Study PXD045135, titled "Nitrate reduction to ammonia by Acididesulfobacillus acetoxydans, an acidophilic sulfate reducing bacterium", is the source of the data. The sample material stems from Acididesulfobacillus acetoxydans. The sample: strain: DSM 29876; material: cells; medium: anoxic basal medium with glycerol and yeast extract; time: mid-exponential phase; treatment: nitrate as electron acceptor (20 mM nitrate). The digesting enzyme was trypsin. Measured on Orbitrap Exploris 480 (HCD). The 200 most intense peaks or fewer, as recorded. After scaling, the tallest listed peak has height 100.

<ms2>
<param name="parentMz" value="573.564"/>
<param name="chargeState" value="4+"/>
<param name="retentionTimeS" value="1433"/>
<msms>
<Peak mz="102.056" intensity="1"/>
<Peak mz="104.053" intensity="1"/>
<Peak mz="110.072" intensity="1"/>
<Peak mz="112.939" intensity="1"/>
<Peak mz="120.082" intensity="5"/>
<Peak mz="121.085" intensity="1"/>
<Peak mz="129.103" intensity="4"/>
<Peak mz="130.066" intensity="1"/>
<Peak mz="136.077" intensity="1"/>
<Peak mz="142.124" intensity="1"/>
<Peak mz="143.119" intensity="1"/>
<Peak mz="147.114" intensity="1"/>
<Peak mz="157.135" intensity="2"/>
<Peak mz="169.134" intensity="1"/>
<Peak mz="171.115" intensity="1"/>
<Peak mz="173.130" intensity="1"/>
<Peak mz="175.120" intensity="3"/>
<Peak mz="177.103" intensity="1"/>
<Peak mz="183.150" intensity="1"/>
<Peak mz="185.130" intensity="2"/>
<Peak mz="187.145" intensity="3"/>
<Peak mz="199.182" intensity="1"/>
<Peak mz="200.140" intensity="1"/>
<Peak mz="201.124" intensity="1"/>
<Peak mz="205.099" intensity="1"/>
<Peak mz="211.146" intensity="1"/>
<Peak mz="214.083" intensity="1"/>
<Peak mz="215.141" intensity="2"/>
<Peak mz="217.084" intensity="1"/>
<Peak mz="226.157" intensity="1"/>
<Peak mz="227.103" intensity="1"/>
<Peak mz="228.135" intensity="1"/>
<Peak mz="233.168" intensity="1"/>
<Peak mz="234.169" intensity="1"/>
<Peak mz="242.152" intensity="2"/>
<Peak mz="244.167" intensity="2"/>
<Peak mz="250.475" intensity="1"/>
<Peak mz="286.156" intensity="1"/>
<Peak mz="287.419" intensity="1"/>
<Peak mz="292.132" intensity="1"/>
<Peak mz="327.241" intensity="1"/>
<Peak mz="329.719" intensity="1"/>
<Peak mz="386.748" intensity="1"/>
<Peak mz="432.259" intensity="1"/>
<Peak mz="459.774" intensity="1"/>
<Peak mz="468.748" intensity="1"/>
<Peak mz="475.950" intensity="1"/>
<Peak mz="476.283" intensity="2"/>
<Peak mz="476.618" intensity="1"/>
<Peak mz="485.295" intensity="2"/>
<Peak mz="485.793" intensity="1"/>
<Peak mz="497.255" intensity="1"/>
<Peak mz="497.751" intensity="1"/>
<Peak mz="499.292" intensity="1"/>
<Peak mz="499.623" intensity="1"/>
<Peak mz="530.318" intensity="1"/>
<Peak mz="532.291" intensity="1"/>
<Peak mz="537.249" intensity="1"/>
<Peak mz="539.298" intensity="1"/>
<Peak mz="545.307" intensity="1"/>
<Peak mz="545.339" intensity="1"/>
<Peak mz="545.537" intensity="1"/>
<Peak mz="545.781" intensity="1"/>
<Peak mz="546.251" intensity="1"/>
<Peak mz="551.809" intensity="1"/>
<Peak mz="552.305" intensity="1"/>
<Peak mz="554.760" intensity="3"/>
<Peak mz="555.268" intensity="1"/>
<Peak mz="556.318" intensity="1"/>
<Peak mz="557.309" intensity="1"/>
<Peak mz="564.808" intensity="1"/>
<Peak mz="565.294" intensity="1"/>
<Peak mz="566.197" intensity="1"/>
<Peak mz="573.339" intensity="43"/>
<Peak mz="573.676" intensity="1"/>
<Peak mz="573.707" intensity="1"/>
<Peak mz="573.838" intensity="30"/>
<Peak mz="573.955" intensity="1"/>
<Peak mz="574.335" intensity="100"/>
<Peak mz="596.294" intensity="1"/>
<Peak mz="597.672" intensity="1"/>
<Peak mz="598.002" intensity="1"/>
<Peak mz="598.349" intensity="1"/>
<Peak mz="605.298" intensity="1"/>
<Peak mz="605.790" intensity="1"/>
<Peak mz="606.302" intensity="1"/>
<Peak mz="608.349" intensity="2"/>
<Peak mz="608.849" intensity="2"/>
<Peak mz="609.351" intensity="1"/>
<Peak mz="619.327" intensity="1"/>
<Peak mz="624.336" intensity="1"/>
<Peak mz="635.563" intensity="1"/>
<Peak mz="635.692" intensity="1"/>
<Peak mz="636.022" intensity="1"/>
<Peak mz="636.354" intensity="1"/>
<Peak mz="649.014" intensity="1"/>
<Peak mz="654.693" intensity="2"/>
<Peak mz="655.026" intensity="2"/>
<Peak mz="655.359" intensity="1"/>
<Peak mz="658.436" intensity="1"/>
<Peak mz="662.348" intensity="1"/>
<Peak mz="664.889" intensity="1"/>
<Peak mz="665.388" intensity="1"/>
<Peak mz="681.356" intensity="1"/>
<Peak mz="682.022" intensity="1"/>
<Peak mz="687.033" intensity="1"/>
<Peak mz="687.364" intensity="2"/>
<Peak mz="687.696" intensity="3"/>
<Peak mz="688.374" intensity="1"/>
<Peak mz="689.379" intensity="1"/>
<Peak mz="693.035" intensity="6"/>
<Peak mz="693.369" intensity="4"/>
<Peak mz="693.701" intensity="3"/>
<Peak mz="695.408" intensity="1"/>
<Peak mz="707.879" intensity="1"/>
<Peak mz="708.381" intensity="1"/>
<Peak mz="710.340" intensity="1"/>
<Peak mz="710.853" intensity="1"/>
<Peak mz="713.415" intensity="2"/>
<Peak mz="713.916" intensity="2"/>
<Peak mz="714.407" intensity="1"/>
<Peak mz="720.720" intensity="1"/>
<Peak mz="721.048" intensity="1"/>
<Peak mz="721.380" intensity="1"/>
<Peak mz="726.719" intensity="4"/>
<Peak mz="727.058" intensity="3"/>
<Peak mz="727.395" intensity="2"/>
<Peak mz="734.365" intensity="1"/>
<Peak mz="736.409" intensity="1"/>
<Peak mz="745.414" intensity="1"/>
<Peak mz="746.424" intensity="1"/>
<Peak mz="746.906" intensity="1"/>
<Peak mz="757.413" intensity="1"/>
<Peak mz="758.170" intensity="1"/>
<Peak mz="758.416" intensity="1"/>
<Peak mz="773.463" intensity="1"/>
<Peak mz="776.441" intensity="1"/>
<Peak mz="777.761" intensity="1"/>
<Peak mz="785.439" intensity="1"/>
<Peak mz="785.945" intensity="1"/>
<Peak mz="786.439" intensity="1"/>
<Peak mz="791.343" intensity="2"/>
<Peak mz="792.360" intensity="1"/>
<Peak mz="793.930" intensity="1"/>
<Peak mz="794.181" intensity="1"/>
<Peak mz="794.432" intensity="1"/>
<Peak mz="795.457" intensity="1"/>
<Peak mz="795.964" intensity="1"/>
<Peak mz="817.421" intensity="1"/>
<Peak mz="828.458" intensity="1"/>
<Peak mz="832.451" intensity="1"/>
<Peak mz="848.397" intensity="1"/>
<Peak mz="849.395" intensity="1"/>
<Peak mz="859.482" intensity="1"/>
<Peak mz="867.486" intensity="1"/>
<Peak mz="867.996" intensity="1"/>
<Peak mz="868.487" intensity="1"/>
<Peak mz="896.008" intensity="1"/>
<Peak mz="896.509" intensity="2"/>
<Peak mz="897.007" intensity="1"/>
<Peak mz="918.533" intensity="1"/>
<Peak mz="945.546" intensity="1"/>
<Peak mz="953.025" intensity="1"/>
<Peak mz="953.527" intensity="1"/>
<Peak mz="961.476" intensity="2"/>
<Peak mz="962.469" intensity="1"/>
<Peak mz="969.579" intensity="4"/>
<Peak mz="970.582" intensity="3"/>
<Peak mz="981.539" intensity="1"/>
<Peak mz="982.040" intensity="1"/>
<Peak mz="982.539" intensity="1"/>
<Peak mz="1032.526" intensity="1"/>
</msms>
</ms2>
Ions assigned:
imm E 102.056
imm H 110.072
y1 175.120
a2 187.145
b2 215.141
y2-H2O 286.156
y5^2 329.719
y3 432.259
y8-H2O^2 476.283
y8^2 485.295
y8^2 M+1 485.793
y4 545.339
y16^3 597.672
y16^3 M+1 598.002
y17^3 635.692
y17^3 M+1 636.022
y17^3 M+2 636.354
y18^3 654.693
y18^3 M+1 655.026
y18^3 M+2 655.359
y5 658.436
y19^3 693.035
y19^3 M+1 693.369
y19^3 M+2 693.701
y20^3 726.719
y20^3 M+1 727.058
y20^3 M+2 727.395
y6 773.463
y13^2 795.457
y13^2 M+1 795.964
y15^2 867.486
y15^2 M+1 867.996
y16^2 896.008
y16^2 M+1 896.509
y16^2 M+2 897.007
y17^2 953.025
y17^2 M+1 953.527
y8 969.579
y8 M+1 970.582
y18^2 981.539
y18^2 M+1 982.040
y18^2 M+2 982.539
Leading candidate: ITN(deam)GNGGSHVRIDPVDILKER - 0.55; else ITNGNGGSHVRIDPVDILKER via the M+1 peak - 0.40
Either deamidation, or the instrument picked a heavier isotope.
From protein: SHOCT domain protein (DEACI_1590, A0A8S0Y357) | Position in protein: 51-71 | Taxon: Acididesulfobacillus acetoxydans